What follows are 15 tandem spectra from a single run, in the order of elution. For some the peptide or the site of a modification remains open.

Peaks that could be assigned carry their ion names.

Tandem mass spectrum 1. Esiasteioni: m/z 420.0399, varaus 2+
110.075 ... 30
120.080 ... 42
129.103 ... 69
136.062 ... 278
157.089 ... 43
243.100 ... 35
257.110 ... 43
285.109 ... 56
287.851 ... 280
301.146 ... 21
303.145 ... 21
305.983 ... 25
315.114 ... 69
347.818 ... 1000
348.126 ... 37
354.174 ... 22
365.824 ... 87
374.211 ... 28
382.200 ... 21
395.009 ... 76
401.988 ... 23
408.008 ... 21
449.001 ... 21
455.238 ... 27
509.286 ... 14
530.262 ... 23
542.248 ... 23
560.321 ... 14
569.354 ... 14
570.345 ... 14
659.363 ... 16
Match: unidentified
Observed mass: 838.065 Da

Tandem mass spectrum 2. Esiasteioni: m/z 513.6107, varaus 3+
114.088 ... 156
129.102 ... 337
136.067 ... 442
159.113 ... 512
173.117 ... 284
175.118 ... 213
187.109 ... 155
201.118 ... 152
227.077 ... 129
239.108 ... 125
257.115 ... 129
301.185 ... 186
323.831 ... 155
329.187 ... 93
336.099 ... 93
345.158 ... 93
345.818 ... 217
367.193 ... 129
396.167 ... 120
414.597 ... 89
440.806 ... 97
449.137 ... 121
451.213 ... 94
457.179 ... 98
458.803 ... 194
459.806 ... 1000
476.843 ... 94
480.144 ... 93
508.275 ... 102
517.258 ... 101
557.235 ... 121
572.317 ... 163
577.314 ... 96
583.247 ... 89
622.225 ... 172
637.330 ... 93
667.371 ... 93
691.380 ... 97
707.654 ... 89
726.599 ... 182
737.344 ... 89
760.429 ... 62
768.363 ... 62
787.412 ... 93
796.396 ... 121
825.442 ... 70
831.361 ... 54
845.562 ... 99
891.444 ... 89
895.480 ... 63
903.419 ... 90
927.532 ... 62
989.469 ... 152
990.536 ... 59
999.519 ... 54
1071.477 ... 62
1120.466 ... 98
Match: unassigned
Observed mass: 1537.810 Da

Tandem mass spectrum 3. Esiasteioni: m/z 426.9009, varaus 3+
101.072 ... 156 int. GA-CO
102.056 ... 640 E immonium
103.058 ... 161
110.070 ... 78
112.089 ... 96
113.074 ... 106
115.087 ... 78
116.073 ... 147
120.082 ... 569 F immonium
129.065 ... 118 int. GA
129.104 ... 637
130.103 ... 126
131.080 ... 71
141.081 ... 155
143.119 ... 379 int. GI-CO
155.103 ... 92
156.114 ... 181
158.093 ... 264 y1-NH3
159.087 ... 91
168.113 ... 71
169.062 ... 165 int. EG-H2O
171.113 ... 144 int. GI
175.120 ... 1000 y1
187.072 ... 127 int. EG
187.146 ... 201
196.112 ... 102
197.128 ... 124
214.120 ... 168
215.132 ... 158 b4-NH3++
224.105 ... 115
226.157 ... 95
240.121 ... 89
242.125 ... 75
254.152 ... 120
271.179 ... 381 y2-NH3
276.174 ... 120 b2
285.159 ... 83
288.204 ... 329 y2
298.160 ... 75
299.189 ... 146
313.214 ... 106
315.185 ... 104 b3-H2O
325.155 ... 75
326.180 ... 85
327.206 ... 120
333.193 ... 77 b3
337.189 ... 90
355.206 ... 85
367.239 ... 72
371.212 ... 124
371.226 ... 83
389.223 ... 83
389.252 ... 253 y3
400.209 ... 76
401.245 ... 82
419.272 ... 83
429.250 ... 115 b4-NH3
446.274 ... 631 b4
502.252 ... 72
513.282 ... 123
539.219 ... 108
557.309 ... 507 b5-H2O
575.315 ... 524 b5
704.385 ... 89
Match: FKGIEGAEGTLR selected as M+1
Match probability: 90%
Close rivals: none found
Molecular formula: C56H92N16O18
Cleavages seen: 7 of 11
Observed mass: 1277.681 Da (M+1 peak)

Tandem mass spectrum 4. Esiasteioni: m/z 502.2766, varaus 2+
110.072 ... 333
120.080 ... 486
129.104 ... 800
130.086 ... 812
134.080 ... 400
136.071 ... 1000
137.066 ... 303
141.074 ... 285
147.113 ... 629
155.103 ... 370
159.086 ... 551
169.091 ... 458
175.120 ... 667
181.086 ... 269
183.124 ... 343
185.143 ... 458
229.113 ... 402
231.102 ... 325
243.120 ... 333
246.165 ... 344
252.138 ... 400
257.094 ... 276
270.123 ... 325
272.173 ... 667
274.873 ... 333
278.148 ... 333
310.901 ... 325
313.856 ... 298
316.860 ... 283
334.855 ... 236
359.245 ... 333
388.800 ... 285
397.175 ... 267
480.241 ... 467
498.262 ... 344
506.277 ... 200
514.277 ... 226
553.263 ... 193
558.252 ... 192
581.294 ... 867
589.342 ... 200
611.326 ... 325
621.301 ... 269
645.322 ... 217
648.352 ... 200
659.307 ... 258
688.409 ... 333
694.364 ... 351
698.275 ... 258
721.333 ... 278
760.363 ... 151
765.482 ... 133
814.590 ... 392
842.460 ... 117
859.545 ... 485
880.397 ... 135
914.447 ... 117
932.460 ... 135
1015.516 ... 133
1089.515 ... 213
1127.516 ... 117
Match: no reliable match
Observed mass: 1002.539 Da

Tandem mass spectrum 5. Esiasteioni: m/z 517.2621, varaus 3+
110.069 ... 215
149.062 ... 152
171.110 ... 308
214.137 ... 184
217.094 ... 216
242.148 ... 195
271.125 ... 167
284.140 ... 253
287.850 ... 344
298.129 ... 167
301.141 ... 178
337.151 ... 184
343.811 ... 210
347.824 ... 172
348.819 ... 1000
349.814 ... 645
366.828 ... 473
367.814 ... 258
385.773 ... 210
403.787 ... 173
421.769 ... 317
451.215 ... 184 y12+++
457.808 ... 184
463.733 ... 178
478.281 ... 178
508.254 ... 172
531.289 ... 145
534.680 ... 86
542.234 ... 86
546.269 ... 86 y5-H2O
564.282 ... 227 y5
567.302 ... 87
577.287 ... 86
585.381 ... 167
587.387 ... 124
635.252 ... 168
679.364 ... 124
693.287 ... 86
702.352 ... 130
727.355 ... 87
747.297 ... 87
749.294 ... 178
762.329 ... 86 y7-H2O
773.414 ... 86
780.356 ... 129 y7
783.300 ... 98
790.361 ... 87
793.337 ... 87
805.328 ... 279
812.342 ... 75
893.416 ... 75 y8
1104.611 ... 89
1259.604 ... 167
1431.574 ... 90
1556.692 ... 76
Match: VVTDEIISESSSQR
Match probability: 60%
Close rivals: anything else (40%)
Observed mass: 1548.764 Da

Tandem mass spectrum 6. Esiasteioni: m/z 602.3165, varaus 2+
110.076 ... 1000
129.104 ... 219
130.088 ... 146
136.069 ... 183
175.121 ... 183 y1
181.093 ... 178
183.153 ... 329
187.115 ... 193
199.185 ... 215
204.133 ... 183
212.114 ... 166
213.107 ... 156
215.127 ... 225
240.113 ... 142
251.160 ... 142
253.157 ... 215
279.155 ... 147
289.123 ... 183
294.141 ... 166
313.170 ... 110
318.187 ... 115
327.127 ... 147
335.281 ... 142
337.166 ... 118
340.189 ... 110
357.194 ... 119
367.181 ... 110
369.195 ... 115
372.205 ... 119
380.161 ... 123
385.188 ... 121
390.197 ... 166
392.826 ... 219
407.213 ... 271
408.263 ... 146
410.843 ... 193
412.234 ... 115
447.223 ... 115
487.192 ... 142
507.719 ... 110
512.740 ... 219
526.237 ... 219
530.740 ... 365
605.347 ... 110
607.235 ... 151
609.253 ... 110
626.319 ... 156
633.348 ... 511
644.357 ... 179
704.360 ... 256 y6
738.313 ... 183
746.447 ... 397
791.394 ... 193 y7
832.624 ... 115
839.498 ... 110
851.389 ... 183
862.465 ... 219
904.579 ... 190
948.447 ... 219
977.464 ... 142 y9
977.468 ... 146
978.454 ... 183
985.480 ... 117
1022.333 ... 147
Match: LLDASAEESLR
Match probability: 60%
Close rivals: anything else (40%)
Observed mass: 1202.618 Da

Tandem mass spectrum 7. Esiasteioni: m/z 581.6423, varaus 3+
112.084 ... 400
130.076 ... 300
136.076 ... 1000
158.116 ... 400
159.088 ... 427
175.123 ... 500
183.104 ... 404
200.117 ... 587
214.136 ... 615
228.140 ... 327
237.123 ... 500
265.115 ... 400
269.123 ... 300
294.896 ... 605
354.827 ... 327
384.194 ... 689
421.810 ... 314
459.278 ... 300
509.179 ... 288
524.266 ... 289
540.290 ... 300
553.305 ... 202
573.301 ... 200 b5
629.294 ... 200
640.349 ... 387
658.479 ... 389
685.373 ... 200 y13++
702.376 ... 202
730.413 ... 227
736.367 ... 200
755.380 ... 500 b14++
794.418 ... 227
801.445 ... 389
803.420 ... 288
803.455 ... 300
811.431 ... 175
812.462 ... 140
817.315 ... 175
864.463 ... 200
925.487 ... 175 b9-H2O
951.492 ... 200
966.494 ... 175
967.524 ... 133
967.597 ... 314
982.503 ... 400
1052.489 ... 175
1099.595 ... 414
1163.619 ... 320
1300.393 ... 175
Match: LEMAKELGATHTINSK
Match probability: 30%
Close rivals: VGGATYQVPVDVRPER (25%); anything else (45%)
More than one peptide fits the precursor and some of the fragments.
Observed mass: 1741.905 Da

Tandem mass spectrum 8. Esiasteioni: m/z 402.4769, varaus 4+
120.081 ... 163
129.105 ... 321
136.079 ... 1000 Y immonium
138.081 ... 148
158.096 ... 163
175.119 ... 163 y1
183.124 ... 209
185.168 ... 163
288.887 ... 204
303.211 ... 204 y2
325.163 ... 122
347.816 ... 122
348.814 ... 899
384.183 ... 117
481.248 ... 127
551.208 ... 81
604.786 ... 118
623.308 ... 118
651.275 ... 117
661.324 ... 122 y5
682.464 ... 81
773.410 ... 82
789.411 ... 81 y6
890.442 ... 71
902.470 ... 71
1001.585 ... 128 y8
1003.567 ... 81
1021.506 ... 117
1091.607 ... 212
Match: YLVTEVLKDQDKR
Match probability: 80%
Close rivals: anything else (20%)
Observed mass: 1605.878 Da

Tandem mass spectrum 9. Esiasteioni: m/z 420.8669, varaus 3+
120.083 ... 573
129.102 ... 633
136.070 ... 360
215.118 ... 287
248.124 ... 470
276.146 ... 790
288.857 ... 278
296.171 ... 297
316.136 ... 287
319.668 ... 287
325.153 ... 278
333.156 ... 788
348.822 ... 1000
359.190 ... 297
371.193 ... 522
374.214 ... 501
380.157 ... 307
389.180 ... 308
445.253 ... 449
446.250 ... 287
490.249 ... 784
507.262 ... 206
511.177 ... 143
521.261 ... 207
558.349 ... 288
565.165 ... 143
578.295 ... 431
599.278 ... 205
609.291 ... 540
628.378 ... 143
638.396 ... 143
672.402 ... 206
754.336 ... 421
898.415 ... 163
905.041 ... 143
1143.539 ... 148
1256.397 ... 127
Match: no reliable match
Observed mass: 1259.579 Da

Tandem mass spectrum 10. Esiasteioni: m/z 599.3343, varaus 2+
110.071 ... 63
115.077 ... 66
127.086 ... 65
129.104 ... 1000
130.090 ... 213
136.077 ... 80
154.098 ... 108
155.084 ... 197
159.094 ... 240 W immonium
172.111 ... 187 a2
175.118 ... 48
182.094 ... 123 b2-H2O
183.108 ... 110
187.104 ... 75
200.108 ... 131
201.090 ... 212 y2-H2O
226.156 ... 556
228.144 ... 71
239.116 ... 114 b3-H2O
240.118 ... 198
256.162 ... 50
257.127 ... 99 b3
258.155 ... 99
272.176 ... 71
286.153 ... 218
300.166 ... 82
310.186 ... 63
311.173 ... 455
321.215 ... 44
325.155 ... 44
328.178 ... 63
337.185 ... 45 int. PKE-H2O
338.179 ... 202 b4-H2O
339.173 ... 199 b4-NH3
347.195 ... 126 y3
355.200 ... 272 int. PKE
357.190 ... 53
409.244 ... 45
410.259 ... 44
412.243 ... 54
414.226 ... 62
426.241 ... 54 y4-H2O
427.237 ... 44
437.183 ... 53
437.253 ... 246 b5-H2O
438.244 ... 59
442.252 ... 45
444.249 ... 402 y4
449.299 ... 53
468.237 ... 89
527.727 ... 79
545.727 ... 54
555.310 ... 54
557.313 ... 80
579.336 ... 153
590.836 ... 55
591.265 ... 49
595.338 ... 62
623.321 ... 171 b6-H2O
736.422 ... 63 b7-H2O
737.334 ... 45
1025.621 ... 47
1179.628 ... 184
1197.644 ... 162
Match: QAGVVWLPKEA
Match probability: 70%
Close rivals: anything else (30%)
Observed mass: 1196.654 Da

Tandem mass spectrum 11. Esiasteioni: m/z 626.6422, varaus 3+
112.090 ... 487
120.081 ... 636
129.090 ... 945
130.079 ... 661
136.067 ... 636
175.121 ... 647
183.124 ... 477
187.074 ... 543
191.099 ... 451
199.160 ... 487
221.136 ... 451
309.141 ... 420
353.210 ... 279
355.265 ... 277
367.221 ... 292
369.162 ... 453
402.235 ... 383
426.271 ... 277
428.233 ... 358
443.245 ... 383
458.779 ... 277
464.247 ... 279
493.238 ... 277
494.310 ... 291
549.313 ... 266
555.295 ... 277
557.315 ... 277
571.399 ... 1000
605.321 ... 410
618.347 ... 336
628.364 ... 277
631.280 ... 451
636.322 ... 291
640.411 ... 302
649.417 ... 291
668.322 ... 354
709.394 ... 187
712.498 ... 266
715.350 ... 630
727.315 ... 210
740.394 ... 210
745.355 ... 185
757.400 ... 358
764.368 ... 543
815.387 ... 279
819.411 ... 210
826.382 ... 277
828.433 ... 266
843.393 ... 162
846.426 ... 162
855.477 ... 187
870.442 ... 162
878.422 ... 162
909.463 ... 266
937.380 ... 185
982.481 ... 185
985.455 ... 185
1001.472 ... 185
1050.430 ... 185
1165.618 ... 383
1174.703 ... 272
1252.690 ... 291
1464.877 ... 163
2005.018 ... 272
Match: unidentified
Observed mass: 1876.905 Da

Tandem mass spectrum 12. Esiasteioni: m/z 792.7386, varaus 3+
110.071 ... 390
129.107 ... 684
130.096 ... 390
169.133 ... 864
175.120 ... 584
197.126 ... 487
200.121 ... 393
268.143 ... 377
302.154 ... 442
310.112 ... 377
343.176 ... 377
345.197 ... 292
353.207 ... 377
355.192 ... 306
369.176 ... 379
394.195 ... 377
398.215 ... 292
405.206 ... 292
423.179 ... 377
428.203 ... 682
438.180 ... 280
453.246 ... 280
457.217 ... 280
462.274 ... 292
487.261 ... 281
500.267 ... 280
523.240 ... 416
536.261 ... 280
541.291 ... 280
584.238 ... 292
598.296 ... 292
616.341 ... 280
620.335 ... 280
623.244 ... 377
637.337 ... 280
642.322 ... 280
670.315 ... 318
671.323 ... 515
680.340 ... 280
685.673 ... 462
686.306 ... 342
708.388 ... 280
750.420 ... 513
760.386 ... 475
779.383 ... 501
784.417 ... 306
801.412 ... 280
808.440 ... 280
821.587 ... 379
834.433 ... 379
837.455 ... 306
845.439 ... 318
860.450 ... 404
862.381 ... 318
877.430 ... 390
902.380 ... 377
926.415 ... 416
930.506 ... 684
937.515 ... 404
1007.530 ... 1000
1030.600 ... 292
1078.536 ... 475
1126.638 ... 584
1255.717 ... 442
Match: no peptide assigned
Observed mass: 2375.194 Da

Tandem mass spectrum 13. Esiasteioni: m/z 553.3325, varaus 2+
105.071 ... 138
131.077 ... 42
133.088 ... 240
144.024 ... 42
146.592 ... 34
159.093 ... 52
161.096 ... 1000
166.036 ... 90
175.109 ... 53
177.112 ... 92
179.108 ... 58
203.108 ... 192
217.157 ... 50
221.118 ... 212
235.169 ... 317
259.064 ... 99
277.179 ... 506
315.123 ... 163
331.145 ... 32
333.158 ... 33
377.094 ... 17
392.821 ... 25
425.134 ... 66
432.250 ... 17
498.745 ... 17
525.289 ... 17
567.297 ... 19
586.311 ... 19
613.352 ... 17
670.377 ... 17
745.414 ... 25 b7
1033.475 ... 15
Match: SVNSTKKITK
Match probability: 30%
Close rivals: anything else (70%)
Observed mass: 1104.650 Da

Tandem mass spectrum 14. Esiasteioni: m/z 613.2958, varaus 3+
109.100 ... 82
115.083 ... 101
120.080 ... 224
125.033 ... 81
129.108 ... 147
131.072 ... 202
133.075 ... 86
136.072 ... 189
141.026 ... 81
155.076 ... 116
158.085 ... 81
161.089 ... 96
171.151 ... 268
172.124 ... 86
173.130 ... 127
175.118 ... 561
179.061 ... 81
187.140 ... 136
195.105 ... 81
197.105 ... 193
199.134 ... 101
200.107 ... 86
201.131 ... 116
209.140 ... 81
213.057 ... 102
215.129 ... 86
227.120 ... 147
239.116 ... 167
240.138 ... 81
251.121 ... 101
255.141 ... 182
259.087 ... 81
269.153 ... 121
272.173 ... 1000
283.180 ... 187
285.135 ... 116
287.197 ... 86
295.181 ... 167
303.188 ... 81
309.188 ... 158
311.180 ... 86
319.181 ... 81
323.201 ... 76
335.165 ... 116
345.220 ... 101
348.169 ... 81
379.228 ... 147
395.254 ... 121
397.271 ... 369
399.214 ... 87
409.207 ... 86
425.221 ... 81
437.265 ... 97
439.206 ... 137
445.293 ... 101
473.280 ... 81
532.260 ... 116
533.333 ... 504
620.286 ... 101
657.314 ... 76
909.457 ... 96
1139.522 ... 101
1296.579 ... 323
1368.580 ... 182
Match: unknown
Observed mass: 1836.866 Da

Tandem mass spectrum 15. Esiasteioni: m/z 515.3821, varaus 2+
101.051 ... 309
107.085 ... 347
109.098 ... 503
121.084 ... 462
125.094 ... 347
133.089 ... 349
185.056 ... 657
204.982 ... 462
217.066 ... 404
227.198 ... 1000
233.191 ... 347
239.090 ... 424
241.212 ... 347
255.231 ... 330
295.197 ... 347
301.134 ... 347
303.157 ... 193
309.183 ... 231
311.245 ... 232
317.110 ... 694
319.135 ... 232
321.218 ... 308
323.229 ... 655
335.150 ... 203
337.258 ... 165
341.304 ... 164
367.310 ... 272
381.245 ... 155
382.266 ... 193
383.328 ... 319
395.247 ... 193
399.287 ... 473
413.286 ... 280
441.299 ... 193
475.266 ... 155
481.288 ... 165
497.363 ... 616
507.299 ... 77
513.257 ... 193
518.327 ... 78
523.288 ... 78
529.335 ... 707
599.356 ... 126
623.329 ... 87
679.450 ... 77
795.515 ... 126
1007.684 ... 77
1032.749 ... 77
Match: no reliable match
Observed mass: 1028.750 Da

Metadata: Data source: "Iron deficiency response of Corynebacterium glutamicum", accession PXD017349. Source organism: Corynebacterium glutamicum ATCC 13032. The study examines how the soil bacterium Corynebacterium glutamicum adjusts its proteome to iron limitation during growth in glucose minimal medium. Wild-type cells were grown with regular (36 µM) or low (1 µM) iron in biological triplicates, with technical replicates, and harvested in late exponential phase. They were analysed by shotgun nanoLC-MS/MS and SWATH-MS quantification. Sample conditions: strain: ATCC 13032; genotype: wild type; material: cells; medium: glucose minimal medium; time: late exponential phase; treatment: regular iron; dose: 36 µM iron. Digested with trypsin. The instrument was TripleTOF 6600.